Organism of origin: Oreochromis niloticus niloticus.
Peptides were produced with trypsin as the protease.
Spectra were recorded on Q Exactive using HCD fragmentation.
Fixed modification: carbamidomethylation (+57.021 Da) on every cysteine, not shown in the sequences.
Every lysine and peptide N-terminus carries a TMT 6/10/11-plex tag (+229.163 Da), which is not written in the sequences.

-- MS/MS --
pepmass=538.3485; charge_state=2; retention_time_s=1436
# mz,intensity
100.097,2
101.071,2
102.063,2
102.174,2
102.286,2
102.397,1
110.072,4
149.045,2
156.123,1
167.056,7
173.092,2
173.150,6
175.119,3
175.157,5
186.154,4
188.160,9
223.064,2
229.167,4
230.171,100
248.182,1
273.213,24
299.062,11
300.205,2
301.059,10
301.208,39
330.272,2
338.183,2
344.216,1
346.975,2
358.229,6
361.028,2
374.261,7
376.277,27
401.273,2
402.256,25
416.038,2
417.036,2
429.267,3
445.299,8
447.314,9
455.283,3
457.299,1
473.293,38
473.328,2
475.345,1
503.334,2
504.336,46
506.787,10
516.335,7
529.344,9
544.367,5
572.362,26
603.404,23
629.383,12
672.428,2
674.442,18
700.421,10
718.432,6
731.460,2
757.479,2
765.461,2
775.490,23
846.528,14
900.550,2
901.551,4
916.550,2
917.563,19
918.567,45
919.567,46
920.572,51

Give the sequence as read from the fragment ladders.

The precursor, m/z 538.3485 with charge state 2+, has neutral mass 1074.682 Da.

y ladder from the C-terminus, baseline water + proton = 19.018:
y1 376.277: +357.259 = K(+229.16)
y2 447.314: +71.037 = A
y3 504.336: +57.022 = G
y4 603.404: +99.068 = V
y5 674.442: +71.038 = A
y6 775.490: +101.048 = T
End of the y ladder to MH+: 300.20 = A with the terminal +229.16

Start at 1.007 (a proton) and follow the b series from the N-terminus:
b1 301.208: +300.201 = A with the terminal +229.16
b2 402.256: +101.048 = T
b3 473.293: +71.037 = A
b4 572.362: +99.069 = V
b5 629.383: +57.021 = G
b6 700.421: +71.038 = A
Difference between MH+ less water and the last b ion: 357.26 = K(+229.16)

Peptide: ATAVGAK | calculated mass: 1074.680 Da.

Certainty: 0.99
What each peak is: {"173.092": "int. TA", "230.171": "cleaved tag", "273.213": "a1+", "301.208": "b1+", "374.261": "a2+", "376.277": "y1+", "402.256": "b2+", "445.299": "a3+", "447.314": "y2+", "455.283": "b3-H2O+", "473.293": "b3+", "504.336": "y3+", "529.344": "precursor-H2O++", "544.367": "a4+", "572.362": "b4+", "603.404": "y4+", "629.383": "b5+", "672.428": "a6+", "674.442": "y5+", "700.421": "b6+", "757.479": "y6-H2O+", "775.490": "y6+"}